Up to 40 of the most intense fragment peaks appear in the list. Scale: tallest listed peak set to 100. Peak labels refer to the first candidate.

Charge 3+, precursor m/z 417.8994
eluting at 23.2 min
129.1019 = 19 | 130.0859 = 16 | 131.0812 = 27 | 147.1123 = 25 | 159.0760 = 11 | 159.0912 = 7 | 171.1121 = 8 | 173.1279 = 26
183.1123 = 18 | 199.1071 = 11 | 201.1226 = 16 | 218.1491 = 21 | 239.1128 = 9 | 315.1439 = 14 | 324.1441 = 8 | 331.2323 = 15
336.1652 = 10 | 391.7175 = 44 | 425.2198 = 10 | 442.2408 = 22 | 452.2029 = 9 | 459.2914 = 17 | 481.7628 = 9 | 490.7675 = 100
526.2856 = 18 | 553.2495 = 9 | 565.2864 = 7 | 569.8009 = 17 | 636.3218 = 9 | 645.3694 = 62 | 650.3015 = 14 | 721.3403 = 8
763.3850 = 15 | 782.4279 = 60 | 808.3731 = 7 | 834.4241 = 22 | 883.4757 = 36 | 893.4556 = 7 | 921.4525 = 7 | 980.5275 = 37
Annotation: 129.1019 y1-H2O, 130.0859 y1-NH3, 131.0812 SA-CO internal, 147.1123 y1, 159.0760 SA internal, 159.0912 W immonium, 171.1121 PT-CO internal, 173.1279 a2, 183.1123 b2-H2O, 199.1071 PT internal, 201.1226 b2, 218.1491 y2, 239.1128 TH internal, 315.1439 WQ internal, 324.1441 HW internal, 331.2323 y3, 336.1652 PTH internal, 391.7175 y6²⁺, 442.2408 y7²⁺, 452.2029 HWQ internal, 459.2914 y4, 481.7628 y8-H2O²⁺, 490.7675 y8²⁺, 526.2856 y9²⁺, 553.2495 THWQ internal, 565.2864 HWQL internal, 569.8009 y10²⁺, 645.3694 y5, 650.3015 PTHWQ internal, 763.3850 PTHWQL internal, 782.4279 y6, 883.4757 y7, 893.4556 a8, 921.4525 b8, 980.5275 y8
Sequence: LSAPTHWQLAK (confident)
Mods: none
Chemical formula: C58H90N16O15
Intensity explained: 93%
Cleavages seen: 10 of 10
Protein match: 40S ribosomal protein S4 (SS50377_14455, V6LN06)
Residues: 12-22
Species: Spironucleus salmonicida
Neutral mass: 1250.676 Da

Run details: The sample material stems from Spironucleus salmonicida. The study looks at the endocytic system of Giardia lamblia and related metamonads, including clathrin heavy chain (CHC) and light chain across lineages. For Spironucleus salmonicida, HA-tagged CHC interactors were identified by native (non-cross-linked) co-immunoprecipitation, with co-IPs from non-transgenic wild-type parasites as controls. Proteolysis was carried out with trypsin. For these measurements the instrument was Orbitrap Fusion Lumos.